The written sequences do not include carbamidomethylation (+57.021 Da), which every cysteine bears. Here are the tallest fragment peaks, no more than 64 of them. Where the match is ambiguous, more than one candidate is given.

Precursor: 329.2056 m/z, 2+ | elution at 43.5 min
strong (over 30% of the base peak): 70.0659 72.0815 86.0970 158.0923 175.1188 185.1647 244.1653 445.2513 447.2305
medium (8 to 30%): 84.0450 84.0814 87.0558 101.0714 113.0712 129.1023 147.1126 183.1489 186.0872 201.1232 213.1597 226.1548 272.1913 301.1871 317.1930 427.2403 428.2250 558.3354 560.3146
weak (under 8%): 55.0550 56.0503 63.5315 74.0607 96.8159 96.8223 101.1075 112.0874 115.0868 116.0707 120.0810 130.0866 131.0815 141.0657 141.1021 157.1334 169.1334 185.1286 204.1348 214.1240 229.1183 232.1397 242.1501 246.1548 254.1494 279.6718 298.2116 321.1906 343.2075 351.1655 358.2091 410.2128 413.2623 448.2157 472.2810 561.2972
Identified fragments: y1 = 175.1188 | y2 = 232.1397 | y5 = 445.2513 | b2 = 213.1597 | y1-NH3 = 158.0923 | y5-NH3 = 428.2250 | a2 = 185.1647 | internal VAA = 242.1501 | V immonium = 72.0815 | L/I immonium = 86.0970 | R-NH3 immonium = 112.0874
Candidate peptides:
  IVAAAGR 0.45
  none of these 0.55
Measured neutral mass: 656.397 Da

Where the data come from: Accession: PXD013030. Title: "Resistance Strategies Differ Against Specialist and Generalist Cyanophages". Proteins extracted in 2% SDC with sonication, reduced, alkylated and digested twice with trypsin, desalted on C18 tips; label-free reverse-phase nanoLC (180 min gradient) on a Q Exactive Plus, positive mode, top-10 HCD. Recorded for this sample: organism: Synechococcus; treatment: uninfected. Digestion of the proteins employed trypsin. The spectra were recorded with HCD fragmentation.